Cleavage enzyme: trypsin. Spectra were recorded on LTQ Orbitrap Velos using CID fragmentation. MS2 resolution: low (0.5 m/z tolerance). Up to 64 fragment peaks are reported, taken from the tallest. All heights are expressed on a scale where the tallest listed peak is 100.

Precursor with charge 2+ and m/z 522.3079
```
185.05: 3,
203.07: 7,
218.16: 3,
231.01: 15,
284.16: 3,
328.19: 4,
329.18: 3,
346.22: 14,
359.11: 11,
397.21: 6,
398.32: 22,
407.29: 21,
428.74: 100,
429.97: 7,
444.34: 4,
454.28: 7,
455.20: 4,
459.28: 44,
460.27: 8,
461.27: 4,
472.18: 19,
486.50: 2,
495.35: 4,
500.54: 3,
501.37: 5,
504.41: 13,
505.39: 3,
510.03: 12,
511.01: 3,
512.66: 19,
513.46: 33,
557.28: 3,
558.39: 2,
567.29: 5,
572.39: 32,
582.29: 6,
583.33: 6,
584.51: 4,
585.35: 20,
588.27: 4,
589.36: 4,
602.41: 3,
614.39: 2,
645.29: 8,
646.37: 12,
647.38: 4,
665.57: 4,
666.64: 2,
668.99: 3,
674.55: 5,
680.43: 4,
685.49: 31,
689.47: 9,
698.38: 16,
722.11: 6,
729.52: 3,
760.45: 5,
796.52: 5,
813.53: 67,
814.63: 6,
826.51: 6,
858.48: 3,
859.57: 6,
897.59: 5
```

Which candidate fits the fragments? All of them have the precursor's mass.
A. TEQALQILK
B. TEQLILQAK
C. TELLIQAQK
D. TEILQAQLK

Option B: TEQLILQAK. Matched b and y ions stand at 10 for A, 14 for B, 7 for C and 7 for D.

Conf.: near certain
Annotated peaks: 203.07 -> a2, 218.16 -> y2, 231.01 -> b2, 328.19 -> y3-H2O, 346.22 -> y3, 359.11 -> b3, 407.29 -> y7²⁺, 454.28 -> b4-H2O, 459.28 -> y4, 460.27 -> y4 13C, 472.18 -> b4, 513.46 -> precursor-H2O²⁺, 557.28 -> a5, 567.29 -> b5-H2O, 572.39 -> y5, 585.35 -> b5, 680.43 -> b6-H2O, 685.49 -> y6, 698.38 -> b6, 796.52 -> y7-NH3, 813.53 -> y7, 814.63 -> y7 13C, 826.51 -> b7, 897.59 -> b8